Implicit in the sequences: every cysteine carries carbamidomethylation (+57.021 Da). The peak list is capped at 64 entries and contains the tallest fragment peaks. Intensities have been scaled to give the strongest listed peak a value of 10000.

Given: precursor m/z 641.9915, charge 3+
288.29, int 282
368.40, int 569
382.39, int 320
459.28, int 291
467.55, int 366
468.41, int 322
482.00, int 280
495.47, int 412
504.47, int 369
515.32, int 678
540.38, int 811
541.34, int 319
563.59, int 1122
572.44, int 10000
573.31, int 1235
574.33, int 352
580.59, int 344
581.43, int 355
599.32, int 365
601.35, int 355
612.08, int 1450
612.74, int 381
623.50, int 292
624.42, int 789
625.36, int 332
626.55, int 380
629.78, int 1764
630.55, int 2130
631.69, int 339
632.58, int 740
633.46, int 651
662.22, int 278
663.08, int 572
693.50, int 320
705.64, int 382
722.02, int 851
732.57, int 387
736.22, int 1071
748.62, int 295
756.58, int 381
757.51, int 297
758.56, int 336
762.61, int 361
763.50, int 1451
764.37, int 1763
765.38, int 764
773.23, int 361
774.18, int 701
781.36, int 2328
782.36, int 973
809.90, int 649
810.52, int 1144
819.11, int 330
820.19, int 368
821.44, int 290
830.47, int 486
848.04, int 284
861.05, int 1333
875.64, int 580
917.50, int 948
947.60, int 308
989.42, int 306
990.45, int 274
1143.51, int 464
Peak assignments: y2 (288.29); y4 (515.32); y6 (830.47); y7 (917.50); y7++ (459.28); y9 (1143.51); y9++ (572.44); b6 (781.36); b8++ (504.47); b13++ (819.11); b14++ (875.64); b6-H2O (763.50); b6-NH3 (764.37); y9-H2O++ or y9-NH3++ (563.59); b6-NH3 isotope (765.38); b6 isotope (782.36)
Peptide call: QYKDFVPESWENLLR
Confidence: near certain
Modifications: none
Molecular formula: C89H130N22O26
Calculated mass: 1922.9527 Da
Explained intensity: 46%
Bond coverage: 6 of 14
Protein's organism: Magallana gigas
Precursor neutral mass: 1922.953 Da

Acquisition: The sample originates from Magallana gigas. Experimental condition: material: gill mitochondria; extract: phosphoprotein-enriched mitochondrial proteins. Digestion enzyme: trypsin. Fragment tolerance: 0.5 m/z.